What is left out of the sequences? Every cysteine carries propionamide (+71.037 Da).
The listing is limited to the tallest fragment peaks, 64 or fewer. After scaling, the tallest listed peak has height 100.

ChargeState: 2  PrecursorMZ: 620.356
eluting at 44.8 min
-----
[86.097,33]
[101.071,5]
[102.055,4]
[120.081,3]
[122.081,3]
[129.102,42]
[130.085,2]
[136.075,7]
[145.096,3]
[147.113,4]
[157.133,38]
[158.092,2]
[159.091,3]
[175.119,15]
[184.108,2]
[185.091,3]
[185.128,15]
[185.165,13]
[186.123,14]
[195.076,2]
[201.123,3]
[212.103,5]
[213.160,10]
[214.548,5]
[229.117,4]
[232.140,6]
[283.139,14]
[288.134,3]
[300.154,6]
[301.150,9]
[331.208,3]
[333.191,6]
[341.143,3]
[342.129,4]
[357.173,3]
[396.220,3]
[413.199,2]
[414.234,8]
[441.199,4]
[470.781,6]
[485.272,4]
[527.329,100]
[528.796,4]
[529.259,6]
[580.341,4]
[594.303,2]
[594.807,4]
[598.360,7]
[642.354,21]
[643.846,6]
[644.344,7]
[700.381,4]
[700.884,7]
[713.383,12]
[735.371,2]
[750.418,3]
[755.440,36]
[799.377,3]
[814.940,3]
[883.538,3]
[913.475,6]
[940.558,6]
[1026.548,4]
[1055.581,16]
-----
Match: ALDGKLDPVVGR [tentative, 50%]; alternatively AIDGKLDPVVGR [tentative, 50%]
The I/L forms fit the peaks equally well.
Fragment annotation, assuming the first:
immonium L/I 86.097
a2 157.133
y1-NH3 158.092
y1 175.119
b2 185.128
internal GK 186.123
internal LD-CO 201.123
internal LD 229.117
y2 232.140
b3 300.154
internal DGK 301.150
y3 331.208
b4 357.173
internal LDGK 414.234
y9 2+ 470.781
b5 485.272
y5 527.329
b6-H2O 580.341
b6 598.360
y6 642.354
b7 713.383
y7 755.440
y8 883.538
y9 940.558
y10 1055.581

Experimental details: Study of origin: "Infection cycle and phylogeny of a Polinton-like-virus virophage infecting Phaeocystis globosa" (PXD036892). Conditions of this sample: method: Q Exactive HF. Proteolysis: trypsin. Ion dissociation was performed by HCD.